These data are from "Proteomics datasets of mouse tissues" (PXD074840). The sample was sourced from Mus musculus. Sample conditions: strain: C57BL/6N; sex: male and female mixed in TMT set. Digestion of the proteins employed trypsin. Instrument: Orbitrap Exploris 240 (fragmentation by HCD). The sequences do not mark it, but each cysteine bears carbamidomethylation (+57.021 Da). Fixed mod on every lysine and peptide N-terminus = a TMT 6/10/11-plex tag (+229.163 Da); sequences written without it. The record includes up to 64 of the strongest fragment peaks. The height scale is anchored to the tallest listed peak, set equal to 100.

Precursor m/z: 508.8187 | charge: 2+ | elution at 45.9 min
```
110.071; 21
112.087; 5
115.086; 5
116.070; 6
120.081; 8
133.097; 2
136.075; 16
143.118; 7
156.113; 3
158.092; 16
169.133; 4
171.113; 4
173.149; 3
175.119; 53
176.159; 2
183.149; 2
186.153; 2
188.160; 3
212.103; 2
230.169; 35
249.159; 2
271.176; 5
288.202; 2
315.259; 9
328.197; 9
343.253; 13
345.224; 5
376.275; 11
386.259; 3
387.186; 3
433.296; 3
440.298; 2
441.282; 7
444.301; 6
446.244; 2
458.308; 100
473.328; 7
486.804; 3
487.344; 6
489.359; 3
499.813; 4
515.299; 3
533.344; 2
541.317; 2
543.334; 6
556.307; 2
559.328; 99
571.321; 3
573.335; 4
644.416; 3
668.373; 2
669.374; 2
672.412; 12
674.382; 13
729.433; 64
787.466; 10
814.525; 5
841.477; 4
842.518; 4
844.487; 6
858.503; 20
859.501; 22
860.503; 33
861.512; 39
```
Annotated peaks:
- y1+, 175.119
- y2+, 288.202
- y3+, 345.224
- y4+, 458.308
- y5+, 573.335
- y6+, 674.382
- b1+, 343.253
- b2+, 444.301
- b3+, 559.328
- b4+, 672.412
- b5+, 729.433
- b6+, 842.518
- y1-NH3+, 158.092
- y2-NH3+, 271.176
- y3-NH3+, 328.197
- y4-H2O+, 440.298
- y4-NH3+, 441.282
- y5-NH3+, 556.307
- b3-H2O+, 541.317
- a1+, 315.259
- a4+, 644.416
- a6+, 814.525
- precursor-H2O++, 499.813
- int IG-CO, 143.118
- int IG, 171.113
- int TDIG, 387.186
- immonium R-NH3, 112.087
- whole tag, 230.169
Candidate peptides: {"LTDIGIR": "95%"}
Modifications: only the fixed ones | Chemical formula: C42[13C]4H82N11[15N]O13 | Bond coverage: 6 of 6